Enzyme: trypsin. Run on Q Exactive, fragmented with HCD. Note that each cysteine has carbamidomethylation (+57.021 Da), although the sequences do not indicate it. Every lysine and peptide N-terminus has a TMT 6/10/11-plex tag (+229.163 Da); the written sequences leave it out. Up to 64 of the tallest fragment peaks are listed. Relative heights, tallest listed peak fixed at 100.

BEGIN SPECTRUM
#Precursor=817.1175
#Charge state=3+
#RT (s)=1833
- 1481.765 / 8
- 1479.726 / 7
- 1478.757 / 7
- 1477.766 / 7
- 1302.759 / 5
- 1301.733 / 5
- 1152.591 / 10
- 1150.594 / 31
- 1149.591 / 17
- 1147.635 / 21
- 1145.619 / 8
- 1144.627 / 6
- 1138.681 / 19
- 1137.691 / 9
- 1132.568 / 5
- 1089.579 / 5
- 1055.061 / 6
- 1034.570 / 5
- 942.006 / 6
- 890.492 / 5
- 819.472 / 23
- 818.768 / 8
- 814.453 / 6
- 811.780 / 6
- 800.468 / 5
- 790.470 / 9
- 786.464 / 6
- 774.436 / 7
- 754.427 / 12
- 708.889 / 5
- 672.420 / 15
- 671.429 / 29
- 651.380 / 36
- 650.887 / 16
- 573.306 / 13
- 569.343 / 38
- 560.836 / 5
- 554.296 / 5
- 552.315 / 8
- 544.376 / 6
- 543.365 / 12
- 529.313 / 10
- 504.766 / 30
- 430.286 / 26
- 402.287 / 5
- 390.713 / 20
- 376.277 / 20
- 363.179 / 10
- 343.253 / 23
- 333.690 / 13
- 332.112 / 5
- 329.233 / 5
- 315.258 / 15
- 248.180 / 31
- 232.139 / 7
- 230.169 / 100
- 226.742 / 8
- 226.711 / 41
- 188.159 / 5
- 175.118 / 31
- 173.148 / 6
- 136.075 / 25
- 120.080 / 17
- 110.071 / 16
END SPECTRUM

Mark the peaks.
Imm-F (120.08); Imm-Y (136.08); y1 (175.12); whole tag (230.17); a1 (315.26); int SED (332.11); b1 (343.25); a2 (402.29); b2 (430.29); b3 (543.37); b3 isotope (544.38); y5-NH3 (552.32); y8-NH3^2 (560.84); y5 (569.34); y9^2 (650.89); b4 (671.43); b7 (1034.57); b8-NH3 (1132.57); y8 (1137.69); b8 (1149.59)

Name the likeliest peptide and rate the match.
LSLQFSEDYPNKPPTVR
Conf.: 0.99

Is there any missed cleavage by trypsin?
No.